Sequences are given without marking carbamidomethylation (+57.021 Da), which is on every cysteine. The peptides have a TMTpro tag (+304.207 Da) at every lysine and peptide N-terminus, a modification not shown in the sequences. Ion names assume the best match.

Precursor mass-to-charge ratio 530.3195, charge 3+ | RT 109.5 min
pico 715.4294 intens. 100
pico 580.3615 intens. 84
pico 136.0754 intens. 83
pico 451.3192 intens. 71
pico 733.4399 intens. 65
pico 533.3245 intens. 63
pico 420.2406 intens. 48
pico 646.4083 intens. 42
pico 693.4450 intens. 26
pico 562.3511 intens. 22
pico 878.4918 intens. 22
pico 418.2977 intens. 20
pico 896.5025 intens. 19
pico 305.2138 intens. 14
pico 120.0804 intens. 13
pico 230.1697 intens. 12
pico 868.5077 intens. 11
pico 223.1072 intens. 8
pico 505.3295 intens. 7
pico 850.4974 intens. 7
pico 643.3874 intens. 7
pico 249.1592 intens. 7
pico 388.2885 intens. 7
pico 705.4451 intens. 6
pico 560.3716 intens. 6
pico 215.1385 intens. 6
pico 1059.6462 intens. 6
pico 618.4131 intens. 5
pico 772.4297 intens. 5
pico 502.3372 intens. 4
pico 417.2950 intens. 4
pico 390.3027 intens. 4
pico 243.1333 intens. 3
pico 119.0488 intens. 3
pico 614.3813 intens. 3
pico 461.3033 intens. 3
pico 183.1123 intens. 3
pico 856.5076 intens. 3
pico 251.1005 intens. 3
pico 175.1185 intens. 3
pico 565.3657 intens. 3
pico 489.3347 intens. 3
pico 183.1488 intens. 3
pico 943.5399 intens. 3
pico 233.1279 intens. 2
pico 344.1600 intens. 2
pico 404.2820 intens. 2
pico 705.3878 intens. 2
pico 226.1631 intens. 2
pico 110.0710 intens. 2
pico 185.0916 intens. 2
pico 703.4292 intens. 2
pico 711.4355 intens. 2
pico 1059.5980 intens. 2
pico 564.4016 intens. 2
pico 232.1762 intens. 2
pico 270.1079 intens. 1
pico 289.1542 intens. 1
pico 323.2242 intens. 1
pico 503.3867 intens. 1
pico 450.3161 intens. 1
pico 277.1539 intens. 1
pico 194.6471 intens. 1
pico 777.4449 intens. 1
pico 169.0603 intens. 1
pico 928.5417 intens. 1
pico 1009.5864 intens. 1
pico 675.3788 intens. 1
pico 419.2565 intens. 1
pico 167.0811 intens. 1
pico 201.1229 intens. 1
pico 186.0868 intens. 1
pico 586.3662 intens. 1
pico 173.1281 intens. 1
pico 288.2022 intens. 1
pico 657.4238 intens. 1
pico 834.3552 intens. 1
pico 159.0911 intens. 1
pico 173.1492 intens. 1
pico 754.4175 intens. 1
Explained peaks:
136.0754  immonium Y
173.1281  IS-CO internal
183.1123  IS-H2O internal
201.1229  IS internal
215.1385  LE-CO internal
223.1072  SY-CO internal
226.1631  y1++
243.1333  LE internal
249.1592  YL-CO internal
251.1005  SY internal
277.1539  YL internal
305.2138  whole tag
420.2406  b1
451.3192  y1
505.3295  a2
533.3245  b2
562.3511  y2-H2O
580.3615  y2
618.4131  a3
646.4083  b3
693.4450  y3
705.4451  a4
715.4294  b4-H2O
733.4399  b4
856.5076  y4
868.5077  a5
878.4918  b5-H2O
896.5025  b5
943.5399  y5
1009.5864  b6
Top hit: DLISYLEK
Confidence in the match: low
Also possible: DILSYLEK (low)
Observed mass: 1587.937 Da

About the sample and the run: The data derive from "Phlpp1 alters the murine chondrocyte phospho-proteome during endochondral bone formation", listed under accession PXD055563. organism=Mus musculus. Experimental condition: material: chondrocytes; extract: total protein (unenriched); fraction: 12. The proteins were cleaved with trypsin. Recorded on Orbitrap Fusion Lumos.